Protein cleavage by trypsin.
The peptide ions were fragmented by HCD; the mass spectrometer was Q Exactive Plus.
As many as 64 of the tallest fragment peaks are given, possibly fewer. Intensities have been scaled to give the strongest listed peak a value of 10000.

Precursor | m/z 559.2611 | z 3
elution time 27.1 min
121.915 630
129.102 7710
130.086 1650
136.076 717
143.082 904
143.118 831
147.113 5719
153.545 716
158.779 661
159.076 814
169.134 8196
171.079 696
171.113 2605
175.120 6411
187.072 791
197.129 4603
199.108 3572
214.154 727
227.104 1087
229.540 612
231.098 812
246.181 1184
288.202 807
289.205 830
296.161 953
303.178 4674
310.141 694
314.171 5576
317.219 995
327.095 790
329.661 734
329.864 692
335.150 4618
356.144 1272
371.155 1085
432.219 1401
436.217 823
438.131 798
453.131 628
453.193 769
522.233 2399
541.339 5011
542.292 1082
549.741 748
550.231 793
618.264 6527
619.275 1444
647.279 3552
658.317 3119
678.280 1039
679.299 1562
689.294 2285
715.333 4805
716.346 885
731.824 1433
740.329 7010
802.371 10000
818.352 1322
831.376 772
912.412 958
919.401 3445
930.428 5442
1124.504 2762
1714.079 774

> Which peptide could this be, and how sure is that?
VPPEEGHQSGPEEQR
ID confidence: 0.99
Runners-up: none found

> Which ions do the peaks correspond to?
EG-CO internal 159.076, a2+ 169.134, y1+ 175.120, EG internal 187.072, b2+ 197.129, PE-CO internal 199.108, PE internal 227.104, y2+ 303.178, y5++ 329.661, PEE internal 356.144, SGPE internal 371.155, y3+ 432.219, b11-NH3++ 549.741, PPEEGH internal 647.279, y5+ 658.317, PEEGHQ internal 678.280, y6+ 715.333, y13++ 740.329, y7+ 802.371, y8-H2O+ 912.412, y8+ 930.428, y10+ 1124.504

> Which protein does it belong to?
Capping protein-inhibiting regulator of actin dynamics (Cracd, Q5PR69), residues 301 to 315.

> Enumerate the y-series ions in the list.
y1, y2, y3, y5, y6, y7, y8, y10 and y13.

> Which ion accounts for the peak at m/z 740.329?
The identity of the m/z 740.329 peak is y13++: the last 13 residues (PEEGHQSGPEEQR), charge 2+.

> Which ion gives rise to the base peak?
The annotation at m/z 802.371 is y7+, which stands for the last 7 residues (SGPEEQR), charge 1+.